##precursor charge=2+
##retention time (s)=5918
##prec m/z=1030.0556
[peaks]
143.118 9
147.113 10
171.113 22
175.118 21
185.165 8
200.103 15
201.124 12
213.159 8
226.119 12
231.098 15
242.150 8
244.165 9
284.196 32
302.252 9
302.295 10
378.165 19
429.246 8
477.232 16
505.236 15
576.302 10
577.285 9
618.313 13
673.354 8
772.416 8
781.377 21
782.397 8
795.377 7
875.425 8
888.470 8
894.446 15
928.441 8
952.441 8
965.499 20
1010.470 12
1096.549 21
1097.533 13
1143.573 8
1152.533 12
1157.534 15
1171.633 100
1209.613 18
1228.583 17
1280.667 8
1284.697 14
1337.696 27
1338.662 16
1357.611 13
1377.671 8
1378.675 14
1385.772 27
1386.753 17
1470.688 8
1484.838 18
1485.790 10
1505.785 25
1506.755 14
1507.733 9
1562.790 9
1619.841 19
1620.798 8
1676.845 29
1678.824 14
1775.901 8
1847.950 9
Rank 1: AVIVGGGPAGALMALYLSQDR
Match confidence: near certain
Chemical formula: C91H151N25O27S | Theoretical neutral mass: 2058.0932 Da | Mass error: +1.7 ppm | Protein's organism: Ectocarpus siliculosus | Precursor neutral mass: 2058.097 Da | Residues the ladder does not order: A1-V2, P8-A9, A14-L15, S18-D20
Labelled peaks: a(2) (143.118), b(2) (171.113), y(1) (175.118), internal-AGA (200.103), internal-GPA (226.119), internal-GAL (242.150), b(3) (284.196), y(4) (505.236), y(5) (618.313), y(6) (781.377), y(18)^2+ (888.470), y(8) (965.499), y(9) (1096.549), y(10) (1209.613), y(11) (1280.667), y(12) (1337.696), y(14) (1505.785), y(15) (1562.790), y(16) (1619.841), y(17) (1676.845), y(18) (1775.901)

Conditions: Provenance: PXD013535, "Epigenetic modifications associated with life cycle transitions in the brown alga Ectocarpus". Sample from Ectocarpus siliculosus. Experimental condition: strain: Ec32; material: histones from isolated nuclei; extract: acid-extracted histones, SDS-PAGE gel band, protease digest. Protein digestion was performed with trypsin. The spectra come from Q Exactive HF-X, and fragmentation was by HCD.